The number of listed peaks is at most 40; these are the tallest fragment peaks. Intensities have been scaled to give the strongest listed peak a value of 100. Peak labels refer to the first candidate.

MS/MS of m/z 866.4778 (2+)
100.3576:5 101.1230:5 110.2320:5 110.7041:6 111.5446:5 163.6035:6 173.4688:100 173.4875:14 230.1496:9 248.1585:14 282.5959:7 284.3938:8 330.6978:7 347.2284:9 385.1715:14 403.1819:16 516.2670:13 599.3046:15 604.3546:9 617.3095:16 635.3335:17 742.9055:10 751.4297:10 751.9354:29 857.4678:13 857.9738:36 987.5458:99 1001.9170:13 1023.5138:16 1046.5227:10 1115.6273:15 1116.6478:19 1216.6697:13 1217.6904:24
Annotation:
248.1585: y2 +TK
347.2284: y3 +V
604.3546: y6 +GTV
987.5458: y11
1115.6273: y12 +K
1216.6697: y13 +T
751.4297: y16(2+) +TAL
403.1819: b4
516.2670: b5 +L
617.3095: b6 +T
742.9055: b16(2+)
230.1496: y2-H2O
385.1715: b4-H2O
599.3046: b6-H2O
857.4678: prec-H2O(2+)
857.9738: prec-NH3(2+)
Proposed sequence: TETALTKPSGAAGTVVTK
How sure: high, 90%
PTMs: none; Share of listed intensity explained: 51%; Cleavages seen: 8 of 17; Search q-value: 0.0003; From protein: Nucleoporin NSP1 (nsp1, B6K209); Location: 345-362; Organism: Schizosaccharomyces japonicus; Order taken from the database: T1-E2, T3-A4, P8-A12, G13-V15, T17-K18

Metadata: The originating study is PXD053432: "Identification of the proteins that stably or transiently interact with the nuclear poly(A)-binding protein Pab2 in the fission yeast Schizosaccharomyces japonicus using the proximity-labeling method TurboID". The sample was taken from Schizosaccharomyces japonicus. Cells lysed in RIPA buffer; biotinylated proteins captured on streptavidin beads, trypsin-digested, desalted on SOLAµ plates; label-free nanoLC-MS/MS (Easy-nLC 1200, 60-min C18 gradient) on Orbitrap Fusion; MaxQuant search. Experimental condition: material: vegetative cells; genotype: Pab2-TurboID fusion; treatment: bait: Pab2-TurboID proximity labeling; extract: streptavidin enrichment of biotinylated proteins. Protease used: trypsin. Run on Orbitrap Fusion, fragmented with HCD.